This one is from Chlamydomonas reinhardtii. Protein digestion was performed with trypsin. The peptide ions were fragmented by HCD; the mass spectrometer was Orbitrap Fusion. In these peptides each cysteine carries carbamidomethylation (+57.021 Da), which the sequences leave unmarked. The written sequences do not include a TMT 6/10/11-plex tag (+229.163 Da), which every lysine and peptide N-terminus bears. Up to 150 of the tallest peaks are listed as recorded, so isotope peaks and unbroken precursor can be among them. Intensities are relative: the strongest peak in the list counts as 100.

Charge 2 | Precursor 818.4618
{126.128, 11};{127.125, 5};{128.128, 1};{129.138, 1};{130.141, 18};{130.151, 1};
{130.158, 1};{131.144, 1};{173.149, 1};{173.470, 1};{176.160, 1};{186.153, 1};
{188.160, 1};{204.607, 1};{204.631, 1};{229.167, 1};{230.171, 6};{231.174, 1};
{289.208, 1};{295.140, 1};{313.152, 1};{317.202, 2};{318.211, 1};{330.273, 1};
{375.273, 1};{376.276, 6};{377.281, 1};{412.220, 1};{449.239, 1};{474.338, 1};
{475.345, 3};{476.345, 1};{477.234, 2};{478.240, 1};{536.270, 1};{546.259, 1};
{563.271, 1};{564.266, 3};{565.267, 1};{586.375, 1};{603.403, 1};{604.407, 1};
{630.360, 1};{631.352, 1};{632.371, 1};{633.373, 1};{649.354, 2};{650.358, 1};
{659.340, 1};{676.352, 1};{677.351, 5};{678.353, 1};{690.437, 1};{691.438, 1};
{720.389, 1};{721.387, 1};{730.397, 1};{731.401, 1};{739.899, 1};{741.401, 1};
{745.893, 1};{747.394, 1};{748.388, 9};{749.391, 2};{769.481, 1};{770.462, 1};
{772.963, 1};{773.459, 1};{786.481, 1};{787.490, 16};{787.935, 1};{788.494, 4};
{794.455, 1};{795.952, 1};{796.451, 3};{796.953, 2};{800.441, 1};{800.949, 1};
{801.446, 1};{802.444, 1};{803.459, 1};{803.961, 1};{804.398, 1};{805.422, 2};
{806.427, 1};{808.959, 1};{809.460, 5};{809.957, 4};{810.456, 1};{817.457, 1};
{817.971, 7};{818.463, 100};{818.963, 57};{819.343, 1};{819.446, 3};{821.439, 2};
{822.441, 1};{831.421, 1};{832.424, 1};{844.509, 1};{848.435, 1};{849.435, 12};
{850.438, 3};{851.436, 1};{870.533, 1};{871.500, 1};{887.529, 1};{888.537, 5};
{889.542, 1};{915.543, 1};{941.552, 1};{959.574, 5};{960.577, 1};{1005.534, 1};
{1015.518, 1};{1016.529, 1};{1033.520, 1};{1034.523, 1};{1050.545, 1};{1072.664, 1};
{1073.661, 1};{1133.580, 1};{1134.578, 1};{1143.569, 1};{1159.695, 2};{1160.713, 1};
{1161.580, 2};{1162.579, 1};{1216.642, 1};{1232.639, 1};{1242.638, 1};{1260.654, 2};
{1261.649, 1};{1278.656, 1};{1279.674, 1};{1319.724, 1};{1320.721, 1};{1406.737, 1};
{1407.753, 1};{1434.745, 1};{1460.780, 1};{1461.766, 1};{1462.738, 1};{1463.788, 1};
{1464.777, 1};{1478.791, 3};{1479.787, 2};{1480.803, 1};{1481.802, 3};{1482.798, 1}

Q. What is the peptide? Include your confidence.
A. {"SCSLATPSQVK": "99%"}

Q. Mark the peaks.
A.
376.276  y1
475.345  y2
603.403  y3
690.437  y4
787.490  y5
888.537  y6
959.574  y7
1072.664  y8
1159.695  y9
1319.724  y10
317.202  b1
477.234  b2
564.266  b3
677.351  b4
748.388  b5
849.435  b6
1033.520  b8
1161.580  b9
1260.654  b10
586.375  y3-NH3
769.481  y5-H2O
770.462  y5-NH3
870.533  y6-H2O
546.259  b3-H2O
659.340  b4-H2O
831.421  b6-H2O
1015.518  b8-H2O
1143.569  b9-H2O
1242.638  b10-H2O
289.208  a1
449.239  a2
536.270  a3
649.354  a4
720.389  a5
821.439  a6
1133.580  a9
809.460  p-H2O++
818.463  p++
295.140  internal PSQ-H2O
313.152  internal PSQ
412.220  internal PSQV
230.171  whole tag
126.128  reporter
127.125  reporter
128.128  reporter
129.138  reporter
130.141  reporter
131.144  reporter
231.174  whole tag isotope
377.281  y1 isotope
476.345  y2 isotope
478.240  b2 isotope
565.267  b3 isotope
604.407  y3 isotope
650.358  a4 isotope
678.353  b4 isotope
691.438  y4 isotope
721.387  a5 isotope
749.391  b5 isotope
788.494  y5 isotope
809.957  p-H2O++ isotope
810.456  p-H2O++ 2nd isotope
818.963  p++ isotope
822.441  a6 isotope
832.424  b6-H2O isotope
850.438  b6 isotope
851.436  b6 2nd isotope
889.542  y6 isotope
960.577  y7 isotope
1016.529  b8-H2O isotope
1034.523  b8 isotope
1073.661  y8 isotope
1134.578  a9 isotope
1162.579  b9 isotope
1261.649  b10 isotope
1320.721  y10 isotope